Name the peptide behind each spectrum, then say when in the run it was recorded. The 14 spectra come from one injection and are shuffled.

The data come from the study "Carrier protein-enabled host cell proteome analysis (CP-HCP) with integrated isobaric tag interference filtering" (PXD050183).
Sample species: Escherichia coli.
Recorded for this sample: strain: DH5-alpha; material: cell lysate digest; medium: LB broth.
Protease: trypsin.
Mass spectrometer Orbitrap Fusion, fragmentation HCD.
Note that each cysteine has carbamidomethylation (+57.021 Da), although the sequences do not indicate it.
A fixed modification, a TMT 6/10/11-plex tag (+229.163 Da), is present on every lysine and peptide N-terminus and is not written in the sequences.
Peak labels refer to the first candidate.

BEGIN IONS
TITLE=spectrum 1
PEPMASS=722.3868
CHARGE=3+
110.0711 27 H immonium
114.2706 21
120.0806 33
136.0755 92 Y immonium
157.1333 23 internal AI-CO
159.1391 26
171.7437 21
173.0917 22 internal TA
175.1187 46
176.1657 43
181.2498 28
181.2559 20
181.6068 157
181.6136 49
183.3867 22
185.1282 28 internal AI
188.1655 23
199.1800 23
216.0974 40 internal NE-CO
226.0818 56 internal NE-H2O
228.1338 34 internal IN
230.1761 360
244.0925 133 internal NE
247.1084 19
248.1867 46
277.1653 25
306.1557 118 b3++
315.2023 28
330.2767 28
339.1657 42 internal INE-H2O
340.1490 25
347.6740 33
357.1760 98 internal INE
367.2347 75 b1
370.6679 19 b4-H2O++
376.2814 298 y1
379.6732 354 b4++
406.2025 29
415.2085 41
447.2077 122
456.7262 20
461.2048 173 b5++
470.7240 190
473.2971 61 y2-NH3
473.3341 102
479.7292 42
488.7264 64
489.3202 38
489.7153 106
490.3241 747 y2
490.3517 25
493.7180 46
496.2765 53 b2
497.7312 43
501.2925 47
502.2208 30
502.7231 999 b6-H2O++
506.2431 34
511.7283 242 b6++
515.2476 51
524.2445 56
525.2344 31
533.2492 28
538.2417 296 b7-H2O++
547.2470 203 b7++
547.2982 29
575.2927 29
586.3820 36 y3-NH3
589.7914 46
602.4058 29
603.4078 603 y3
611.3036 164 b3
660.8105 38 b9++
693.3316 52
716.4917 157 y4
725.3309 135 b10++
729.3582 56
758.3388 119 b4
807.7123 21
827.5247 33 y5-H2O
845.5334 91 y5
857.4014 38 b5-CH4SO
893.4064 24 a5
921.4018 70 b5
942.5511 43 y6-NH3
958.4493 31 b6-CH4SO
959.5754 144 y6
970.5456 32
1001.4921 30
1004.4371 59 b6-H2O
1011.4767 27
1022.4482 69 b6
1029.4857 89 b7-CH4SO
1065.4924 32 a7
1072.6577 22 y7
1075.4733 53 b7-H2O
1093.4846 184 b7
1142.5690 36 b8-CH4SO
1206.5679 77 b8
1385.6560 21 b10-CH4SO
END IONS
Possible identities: {"HEDM[+15.9949]YTAINELINK": "99%"}
Elution time: 45.2 minutes

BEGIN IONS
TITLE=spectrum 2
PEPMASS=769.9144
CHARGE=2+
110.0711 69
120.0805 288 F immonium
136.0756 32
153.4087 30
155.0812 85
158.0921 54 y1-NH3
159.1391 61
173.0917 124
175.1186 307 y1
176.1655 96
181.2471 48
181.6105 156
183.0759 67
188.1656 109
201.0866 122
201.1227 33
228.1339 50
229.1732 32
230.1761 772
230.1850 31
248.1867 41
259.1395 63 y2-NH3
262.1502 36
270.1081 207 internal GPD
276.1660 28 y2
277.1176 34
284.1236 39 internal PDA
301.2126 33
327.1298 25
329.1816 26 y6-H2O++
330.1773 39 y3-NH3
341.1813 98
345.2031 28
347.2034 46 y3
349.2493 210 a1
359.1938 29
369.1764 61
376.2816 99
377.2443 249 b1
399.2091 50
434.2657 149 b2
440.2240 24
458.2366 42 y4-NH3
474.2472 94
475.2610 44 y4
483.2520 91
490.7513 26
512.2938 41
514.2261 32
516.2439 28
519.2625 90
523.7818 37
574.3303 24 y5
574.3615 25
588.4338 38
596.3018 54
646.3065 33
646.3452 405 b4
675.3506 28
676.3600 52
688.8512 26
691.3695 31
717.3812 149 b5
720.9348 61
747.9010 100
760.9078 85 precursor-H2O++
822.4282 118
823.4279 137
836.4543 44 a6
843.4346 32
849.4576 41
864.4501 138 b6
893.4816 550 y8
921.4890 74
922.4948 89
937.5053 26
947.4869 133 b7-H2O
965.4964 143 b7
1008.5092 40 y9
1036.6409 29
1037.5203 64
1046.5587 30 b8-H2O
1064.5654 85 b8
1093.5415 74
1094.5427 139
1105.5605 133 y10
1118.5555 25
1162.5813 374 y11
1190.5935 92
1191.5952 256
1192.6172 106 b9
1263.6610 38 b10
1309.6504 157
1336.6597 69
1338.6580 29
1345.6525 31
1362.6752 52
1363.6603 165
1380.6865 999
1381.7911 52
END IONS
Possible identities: {"FGPDAFTVQATR": "99%"}
Elution time: 33.3 minutes

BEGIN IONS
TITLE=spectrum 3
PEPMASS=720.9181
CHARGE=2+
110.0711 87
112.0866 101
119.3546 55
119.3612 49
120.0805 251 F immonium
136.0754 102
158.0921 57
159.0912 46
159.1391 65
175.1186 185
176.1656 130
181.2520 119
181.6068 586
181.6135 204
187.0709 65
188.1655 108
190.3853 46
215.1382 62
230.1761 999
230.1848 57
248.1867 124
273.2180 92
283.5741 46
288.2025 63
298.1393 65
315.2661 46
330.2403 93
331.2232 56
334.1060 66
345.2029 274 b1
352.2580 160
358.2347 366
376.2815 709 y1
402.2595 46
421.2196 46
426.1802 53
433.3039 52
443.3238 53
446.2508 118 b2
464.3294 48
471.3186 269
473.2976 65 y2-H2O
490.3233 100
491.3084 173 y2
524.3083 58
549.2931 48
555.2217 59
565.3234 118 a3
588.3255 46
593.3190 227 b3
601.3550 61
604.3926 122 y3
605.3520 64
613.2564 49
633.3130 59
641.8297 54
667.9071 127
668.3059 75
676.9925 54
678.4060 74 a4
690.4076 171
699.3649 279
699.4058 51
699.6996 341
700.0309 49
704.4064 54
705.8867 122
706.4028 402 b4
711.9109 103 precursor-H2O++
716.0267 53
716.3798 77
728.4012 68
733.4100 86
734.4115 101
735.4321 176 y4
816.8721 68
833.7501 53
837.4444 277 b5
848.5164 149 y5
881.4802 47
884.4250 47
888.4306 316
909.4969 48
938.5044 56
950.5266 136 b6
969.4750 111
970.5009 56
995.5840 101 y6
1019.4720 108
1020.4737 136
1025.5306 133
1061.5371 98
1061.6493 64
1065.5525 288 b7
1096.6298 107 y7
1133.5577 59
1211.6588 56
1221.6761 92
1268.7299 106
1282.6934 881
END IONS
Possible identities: {"DTFLMIDK": "99%"}
Elution time: 65.3 minutes

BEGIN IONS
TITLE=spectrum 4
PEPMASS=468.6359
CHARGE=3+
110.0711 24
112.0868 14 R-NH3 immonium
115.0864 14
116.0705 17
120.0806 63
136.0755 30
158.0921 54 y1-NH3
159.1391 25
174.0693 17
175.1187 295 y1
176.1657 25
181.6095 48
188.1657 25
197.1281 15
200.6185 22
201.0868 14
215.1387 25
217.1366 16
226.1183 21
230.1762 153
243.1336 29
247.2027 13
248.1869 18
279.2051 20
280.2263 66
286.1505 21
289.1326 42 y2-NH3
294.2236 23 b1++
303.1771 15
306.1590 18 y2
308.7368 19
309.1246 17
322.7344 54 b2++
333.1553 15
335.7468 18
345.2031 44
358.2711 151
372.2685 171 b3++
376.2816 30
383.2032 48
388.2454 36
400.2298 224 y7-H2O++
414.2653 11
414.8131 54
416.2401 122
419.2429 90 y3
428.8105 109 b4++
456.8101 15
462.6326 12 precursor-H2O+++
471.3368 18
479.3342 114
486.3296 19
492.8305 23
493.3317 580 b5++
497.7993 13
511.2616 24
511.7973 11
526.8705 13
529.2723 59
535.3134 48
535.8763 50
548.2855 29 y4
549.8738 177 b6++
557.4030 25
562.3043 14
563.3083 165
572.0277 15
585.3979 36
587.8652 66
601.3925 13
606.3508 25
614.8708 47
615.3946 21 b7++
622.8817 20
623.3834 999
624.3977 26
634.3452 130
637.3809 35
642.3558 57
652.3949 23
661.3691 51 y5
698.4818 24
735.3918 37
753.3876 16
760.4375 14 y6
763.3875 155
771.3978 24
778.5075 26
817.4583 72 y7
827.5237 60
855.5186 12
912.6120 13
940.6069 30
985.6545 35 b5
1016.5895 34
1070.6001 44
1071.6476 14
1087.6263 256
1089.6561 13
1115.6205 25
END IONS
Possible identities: {"KGVIELMR": "99%"}
Elution time: 18.7 minutes

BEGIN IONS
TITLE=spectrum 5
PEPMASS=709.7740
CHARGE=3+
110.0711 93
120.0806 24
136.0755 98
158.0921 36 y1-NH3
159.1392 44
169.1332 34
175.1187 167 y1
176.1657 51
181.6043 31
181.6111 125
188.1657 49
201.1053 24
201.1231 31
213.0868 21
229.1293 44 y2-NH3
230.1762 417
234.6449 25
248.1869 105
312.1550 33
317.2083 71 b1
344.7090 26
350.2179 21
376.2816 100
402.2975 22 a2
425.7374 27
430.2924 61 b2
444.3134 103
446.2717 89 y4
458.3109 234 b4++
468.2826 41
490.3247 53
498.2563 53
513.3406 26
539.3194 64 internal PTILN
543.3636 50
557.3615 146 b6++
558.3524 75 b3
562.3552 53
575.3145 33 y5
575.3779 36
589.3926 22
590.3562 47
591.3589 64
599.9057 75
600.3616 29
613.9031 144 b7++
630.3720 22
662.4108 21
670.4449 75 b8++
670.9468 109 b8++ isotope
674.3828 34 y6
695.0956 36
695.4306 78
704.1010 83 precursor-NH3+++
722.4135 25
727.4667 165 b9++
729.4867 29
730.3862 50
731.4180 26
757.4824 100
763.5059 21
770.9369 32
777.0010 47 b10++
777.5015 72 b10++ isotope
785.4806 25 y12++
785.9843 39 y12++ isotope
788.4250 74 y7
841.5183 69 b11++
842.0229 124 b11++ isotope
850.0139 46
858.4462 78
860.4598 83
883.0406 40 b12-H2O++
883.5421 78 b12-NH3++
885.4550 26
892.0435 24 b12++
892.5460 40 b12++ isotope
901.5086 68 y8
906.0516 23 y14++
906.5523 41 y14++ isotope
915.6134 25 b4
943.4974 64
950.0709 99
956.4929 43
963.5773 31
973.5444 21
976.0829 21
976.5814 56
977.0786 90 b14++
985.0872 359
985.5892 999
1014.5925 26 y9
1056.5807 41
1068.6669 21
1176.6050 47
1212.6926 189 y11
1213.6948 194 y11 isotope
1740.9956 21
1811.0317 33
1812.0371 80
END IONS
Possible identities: {"SLQKPTILNVETVAR": "99%"}
Elution time: 53.1 minutes

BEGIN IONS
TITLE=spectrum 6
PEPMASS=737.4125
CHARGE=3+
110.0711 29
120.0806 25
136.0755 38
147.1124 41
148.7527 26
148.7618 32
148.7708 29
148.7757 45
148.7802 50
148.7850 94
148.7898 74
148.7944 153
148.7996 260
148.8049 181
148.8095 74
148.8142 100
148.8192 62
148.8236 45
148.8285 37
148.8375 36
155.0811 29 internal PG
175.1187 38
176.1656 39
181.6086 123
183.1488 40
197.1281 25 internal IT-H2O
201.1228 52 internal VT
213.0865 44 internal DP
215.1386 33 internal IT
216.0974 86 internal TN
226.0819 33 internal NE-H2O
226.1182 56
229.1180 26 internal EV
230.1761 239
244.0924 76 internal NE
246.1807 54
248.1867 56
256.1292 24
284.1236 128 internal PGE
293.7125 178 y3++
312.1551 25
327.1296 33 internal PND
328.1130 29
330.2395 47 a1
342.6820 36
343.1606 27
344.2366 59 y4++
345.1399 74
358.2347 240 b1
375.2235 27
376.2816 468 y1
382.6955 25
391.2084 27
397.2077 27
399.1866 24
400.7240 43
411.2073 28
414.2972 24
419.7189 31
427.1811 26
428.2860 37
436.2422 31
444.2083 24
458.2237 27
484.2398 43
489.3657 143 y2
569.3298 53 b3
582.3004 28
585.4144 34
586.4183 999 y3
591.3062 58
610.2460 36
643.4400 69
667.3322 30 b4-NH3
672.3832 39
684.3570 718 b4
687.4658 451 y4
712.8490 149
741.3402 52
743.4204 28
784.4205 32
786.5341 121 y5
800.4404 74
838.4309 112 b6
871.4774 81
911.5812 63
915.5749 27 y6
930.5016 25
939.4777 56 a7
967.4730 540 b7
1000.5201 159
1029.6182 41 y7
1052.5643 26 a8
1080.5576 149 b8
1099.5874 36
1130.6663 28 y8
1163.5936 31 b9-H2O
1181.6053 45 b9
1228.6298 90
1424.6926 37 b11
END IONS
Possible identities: {"QPNDPGEITNEVTPIK": "99%"}
Elution time: 28.2 minutes

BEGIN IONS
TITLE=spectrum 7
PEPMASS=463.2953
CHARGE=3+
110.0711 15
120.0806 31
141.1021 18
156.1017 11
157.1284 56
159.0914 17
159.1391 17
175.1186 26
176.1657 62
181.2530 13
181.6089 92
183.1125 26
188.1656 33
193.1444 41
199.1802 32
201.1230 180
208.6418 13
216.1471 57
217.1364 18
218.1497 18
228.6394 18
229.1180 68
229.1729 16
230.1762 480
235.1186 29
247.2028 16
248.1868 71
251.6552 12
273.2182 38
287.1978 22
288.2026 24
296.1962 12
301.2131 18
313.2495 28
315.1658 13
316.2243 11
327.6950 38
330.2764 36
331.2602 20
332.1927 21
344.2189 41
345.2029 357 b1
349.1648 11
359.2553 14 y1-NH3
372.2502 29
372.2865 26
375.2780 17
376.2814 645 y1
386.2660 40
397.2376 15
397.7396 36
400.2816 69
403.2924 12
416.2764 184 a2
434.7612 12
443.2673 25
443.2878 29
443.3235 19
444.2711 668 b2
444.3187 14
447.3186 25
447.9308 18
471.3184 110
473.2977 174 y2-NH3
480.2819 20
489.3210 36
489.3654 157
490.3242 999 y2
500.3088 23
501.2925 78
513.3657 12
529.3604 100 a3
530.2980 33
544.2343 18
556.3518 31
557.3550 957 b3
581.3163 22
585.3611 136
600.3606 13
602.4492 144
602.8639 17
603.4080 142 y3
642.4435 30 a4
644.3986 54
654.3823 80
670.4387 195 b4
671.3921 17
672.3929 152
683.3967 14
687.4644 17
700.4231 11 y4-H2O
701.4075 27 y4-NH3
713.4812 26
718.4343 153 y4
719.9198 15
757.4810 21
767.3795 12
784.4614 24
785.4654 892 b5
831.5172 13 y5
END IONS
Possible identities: {"DVLLDINK": "99%"}
Elution time: 52.4 minutes

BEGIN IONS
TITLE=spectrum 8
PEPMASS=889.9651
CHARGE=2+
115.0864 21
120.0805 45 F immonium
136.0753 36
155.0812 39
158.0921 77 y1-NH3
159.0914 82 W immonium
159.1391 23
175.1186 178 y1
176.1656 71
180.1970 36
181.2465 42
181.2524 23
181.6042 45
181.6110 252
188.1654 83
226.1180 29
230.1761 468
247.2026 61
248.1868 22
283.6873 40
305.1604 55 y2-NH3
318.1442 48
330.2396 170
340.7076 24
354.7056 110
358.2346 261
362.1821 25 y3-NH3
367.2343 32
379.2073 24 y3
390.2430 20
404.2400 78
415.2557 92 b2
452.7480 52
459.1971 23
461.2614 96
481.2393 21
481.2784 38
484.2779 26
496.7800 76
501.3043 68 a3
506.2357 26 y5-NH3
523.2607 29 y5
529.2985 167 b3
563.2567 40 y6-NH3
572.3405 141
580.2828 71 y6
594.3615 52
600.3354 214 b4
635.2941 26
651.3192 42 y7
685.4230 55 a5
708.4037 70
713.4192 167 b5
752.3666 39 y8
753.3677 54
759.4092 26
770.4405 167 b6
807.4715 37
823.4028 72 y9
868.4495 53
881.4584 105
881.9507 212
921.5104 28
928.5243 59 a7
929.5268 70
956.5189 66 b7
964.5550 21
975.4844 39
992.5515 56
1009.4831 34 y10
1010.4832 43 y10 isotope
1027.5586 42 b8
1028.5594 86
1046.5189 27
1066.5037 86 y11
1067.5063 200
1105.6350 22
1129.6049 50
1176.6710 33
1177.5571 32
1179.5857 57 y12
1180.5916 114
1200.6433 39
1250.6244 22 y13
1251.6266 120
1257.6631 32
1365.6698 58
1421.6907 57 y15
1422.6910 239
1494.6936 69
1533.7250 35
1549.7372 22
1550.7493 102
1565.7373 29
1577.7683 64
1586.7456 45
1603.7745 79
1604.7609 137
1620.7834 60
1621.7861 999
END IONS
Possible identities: {"QGNALGWATAGGSGFR": "99%"}
Elution time: 27.4 minutes

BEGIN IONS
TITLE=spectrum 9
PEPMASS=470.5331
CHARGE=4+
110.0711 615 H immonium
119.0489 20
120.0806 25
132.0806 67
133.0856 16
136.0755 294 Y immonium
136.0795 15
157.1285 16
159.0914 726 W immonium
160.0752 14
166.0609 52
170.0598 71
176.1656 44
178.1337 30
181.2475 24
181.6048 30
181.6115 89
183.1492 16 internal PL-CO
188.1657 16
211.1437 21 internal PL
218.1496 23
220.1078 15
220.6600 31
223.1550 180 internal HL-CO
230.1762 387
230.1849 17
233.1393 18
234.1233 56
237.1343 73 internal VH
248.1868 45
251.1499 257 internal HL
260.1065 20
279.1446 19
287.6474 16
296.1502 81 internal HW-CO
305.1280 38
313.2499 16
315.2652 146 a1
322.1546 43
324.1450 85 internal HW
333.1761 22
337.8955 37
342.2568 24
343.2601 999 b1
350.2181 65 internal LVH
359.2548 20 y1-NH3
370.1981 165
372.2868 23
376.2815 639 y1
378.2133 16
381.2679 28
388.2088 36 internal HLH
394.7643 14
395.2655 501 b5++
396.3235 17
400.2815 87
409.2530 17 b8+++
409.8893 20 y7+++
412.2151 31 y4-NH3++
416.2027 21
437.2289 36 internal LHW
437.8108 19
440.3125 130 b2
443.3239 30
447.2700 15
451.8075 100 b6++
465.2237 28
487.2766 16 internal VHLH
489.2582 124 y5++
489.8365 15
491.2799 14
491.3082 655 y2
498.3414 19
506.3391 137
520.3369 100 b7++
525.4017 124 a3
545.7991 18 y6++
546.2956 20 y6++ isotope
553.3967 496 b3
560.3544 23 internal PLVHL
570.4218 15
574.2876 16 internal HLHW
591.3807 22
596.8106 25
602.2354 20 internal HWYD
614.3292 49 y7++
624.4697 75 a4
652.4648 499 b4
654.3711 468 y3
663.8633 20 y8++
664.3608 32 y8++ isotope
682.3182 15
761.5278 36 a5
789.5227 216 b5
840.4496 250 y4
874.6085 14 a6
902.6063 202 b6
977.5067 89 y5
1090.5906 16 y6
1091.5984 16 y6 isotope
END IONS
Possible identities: {"LPLVHLHWYDK": "99%"}
Elution time: 81.8 minutes

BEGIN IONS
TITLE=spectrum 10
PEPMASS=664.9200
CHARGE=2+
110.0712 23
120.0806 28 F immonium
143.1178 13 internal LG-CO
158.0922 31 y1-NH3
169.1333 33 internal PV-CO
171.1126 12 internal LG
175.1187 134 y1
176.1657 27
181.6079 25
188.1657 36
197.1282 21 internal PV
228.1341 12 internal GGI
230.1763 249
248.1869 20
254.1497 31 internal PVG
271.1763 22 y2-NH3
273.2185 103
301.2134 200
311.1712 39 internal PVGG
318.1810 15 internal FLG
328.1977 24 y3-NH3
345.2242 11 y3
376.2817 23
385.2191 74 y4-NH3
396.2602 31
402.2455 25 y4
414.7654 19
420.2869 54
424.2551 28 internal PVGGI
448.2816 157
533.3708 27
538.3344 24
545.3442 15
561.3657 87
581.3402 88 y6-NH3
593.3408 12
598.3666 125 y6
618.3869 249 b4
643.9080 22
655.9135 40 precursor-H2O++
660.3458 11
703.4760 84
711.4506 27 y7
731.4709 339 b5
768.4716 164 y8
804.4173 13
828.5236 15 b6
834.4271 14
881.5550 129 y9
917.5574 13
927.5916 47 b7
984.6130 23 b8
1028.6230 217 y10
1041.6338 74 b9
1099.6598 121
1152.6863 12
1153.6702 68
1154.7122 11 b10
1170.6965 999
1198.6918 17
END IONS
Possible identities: {"AFLGLPVGGIR": "99%"}
Elution time: 86.4 minutes

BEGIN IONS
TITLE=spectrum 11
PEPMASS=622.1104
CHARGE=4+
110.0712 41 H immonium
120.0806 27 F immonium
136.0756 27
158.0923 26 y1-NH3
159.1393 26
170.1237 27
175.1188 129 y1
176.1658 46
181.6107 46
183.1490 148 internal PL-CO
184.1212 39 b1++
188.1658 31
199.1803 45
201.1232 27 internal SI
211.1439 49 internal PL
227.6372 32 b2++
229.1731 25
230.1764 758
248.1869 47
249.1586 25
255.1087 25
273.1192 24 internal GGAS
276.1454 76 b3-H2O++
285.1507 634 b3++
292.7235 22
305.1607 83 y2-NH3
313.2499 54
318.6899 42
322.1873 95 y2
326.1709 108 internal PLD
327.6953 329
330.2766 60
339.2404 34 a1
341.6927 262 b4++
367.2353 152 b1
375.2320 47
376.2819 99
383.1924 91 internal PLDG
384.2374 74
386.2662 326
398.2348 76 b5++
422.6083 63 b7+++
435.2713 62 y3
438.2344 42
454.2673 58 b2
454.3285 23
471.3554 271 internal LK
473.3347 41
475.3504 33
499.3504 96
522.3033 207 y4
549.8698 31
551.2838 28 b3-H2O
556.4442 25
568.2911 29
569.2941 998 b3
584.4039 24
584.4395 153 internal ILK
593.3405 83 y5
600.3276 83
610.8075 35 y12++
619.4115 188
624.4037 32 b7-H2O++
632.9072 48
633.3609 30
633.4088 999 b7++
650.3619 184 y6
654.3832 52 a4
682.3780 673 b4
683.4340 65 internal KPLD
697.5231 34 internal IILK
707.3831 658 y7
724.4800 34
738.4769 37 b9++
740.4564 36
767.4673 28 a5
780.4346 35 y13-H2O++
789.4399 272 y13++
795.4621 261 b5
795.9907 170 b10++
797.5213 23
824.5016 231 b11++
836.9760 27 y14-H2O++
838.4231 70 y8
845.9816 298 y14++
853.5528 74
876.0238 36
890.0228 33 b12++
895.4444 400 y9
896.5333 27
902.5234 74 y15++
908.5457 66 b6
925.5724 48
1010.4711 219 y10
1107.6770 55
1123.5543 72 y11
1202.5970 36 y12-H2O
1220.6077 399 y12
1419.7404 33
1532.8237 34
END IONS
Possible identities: {"HSDIILKPLDGMGGASIFR": "99%"}
Elution time: 85.9 minutes

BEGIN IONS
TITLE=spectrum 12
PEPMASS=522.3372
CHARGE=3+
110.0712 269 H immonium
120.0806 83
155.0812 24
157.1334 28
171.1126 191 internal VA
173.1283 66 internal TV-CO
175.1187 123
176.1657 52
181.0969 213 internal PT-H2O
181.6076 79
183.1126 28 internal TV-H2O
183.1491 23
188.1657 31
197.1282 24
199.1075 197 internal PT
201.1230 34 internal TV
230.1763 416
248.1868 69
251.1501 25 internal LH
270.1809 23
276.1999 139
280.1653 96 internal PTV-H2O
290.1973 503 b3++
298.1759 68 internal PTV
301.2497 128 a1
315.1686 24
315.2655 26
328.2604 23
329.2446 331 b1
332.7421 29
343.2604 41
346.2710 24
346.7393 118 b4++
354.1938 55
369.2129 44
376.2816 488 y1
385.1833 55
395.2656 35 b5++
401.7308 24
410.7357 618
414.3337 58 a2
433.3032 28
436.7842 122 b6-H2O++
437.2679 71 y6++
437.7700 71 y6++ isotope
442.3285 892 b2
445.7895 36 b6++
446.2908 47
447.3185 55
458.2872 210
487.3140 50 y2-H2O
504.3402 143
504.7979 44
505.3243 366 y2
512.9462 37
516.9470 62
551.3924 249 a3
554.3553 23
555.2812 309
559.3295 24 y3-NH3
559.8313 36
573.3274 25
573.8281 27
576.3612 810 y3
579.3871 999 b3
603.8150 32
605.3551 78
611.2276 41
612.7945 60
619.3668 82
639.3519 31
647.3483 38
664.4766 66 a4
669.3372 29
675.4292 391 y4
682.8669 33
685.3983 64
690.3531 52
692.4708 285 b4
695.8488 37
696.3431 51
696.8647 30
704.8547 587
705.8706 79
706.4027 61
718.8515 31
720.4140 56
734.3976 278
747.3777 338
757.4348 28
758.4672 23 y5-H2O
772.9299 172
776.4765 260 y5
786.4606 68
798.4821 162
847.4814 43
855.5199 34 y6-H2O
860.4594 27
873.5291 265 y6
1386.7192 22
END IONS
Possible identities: {"VLHLPTVAEK": "99%"}
Elution time: 35.5 minutes

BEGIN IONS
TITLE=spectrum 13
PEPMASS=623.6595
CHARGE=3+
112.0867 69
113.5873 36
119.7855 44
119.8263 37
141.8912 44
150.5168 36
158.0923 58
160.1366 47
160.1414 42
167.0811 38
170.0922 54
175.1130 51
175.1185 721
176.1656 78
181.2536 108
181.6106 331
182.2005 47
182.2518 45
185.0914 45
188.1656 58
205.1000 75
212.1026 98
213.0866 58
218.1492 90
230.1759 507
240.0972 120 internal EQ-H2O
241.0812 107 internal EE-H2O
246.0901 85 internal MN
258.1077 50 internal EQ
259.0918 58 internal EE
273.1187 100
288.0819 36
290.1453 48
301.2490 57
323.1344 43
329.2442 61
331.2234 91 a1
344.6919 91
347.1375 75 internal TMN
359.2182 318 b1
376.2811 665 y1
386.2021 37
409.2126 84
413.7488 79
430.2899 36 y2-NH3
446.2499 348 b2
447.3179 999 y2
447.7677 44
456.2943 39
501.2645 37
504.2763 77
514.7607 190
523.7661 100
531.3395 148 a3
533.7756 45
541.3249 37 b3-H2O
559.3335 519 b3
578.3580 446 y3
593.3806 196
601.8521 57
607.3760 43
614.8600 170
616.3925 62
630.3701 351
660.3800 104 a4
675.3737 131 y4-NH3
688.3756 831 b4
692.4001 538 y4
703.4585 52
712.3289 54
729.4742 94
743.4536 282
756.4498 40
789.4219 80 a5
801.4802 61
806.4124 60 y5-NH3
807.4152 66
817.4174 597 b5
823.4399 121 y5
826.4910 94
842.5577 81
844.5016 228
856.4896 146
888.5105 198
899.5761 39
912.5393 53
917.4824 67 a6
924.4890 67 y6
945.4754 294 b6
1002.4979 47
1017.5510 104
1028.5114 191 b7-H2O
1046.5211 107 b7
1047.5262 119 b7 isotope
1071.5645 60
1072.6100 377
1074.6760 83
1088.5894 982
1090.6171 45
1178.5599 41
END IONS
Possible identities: {"ESLEEQTMNMAK": "99%"}
Elution time: 19.7 minutes

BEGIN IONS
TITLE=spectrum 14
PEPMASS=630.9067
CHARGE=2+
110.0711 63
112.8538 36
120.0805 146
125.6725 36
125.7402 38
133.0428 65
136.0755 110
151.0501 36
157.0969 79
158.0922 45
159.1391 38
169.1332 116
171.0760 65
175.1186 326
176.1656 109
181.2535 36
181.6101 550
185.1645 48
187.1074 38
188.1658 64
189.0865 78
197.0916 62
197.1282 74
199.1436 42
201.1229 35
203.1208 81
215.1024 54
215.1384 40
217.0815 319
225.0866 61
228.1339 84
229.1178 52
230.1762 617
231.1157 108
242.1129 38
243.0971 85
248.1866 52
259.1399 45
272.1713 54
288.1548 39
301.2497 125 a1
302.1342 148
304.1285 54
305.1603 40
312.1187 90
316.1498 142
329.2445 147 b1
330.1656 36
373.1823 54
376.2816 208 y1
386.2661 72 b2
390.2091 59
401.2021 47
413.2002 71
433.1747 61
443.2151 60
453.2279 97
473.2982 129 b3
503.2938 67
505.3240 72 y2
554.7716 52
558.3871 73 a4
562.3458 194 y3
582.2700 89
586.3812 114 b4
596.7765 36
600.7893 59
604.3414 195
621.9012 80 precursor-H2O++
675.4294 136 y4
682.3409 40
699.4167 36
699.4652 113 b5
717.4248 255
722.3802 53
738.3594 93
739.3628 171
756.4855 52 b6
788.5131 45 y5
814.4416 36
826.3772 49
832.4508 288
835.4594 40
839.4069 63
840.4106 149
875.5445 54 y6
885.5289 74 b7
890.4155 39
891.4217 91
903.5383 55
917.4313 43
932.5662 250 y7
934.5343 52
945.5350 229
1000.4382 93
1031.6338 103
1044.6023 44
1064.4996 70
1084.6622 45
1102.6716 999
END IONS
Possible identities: {"VGSLLGEK": "99%"}
Elution time: 29.0 minutes